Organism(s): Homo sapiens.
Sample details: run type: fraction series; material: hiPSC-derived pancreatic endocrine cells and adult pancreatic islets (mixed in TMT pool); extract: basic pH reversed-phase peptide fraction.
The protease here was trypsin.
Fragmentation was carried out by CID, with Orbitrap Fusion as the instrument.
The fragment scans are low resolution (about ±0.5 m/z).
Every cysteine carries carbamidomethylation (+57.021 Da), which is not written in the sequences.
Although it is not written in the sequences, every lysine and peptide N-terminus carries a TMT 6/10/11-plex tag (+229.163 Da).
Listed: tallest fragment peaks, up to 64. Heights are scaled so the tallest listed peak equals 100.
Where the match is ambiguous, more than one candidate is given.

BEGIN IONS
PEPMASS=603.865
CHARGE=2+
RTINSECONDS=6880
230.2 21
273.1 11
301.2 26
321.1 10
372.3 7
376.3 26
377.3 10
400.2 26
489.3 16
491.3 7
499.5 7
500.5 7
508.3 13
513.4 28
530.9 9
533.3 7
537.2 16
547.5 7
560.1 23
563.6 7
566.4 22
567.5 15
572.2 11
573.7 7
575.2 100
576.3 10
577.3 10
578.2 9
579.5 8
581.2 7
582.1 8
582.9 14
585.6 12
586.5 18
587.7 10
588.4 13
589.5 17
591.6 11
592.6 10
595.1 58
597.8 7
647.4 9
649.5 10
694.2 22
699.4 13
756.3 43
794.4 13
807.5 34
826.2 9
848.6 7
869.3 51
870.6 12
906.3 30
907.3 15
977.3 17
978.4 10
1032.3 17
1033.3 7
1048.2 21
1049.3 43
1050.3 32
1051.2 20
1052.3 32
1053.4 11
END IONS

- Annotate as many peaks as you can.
  - 595.1: precursor-H2O 2+
- 869.3: b6
- 756.3: b5
- 807.5: y6
- 906.3: y7
- 513.4: b3
- 301.2: b1
- 400.2: b2
- 694.2: y5
- 907.3: y7 M+1
- 699.4: b4
- 508.3: y4
- 273.1: a1
- 491.3: y4-NH3
- 372.3: a2

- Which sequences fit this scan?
  AVIWGLYR
Reliability: high, 99%

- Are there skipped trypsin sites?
  Count: 0.

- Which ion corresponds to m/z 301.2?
  It is b1 at m/z 301.2: the first residue (A), charge 1+.

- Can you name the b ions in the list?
  b1, b2, b3, b4, b5 and b6.

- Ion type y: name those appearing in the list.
  y4, y5, y6 and y7.